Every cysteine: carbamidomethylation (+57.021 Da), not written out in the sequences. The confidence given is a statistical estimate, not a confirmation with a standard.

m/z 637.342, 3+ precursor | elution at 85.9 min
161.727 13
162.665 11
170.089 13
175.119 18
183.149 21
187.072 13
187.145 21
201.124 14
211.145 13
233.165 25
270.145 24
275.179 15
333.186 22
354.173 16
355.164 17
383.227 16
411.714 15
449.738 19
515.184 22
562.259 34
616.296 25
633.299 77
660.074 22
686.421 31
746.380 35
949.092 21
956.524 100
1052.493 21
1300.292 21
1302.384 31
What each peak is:
  175.12 y1
  183.15 int PL-CO
  187.07 int GE
  201.12 int VT
  211.15 int PL
  270.15 b3-H2O
  333.19 y3
  355.16 int PAGE
  383.23 b4-H2O
  562.26 y5
  633.30 y6
  746.38 y7
  956.52 y9
Peptide call: SVTIQAPAGEPLLANDSAR (0.90)
Formula: C81H136N24O29; Share of listed intensity explained: 54%; Bonds covered: 6 of 18; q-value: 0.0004; Protein: Vang-like protein 1 (Vangl1, Q80Z96); Organism: Mus musculus

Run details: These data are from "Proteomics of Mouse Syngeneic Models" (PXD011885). In terms of species, the sample is from Mus musculus. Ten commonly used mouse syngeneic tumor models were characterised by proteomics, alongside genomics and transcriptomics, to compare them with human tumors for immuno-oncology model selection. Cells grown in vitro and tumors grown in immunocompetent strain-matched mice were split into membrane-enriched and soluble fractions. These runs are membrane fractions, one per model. Peptides were produced with trypsin as the protease. The mass spectrometer used was Q Exactive, with HCD as the fragmentation method.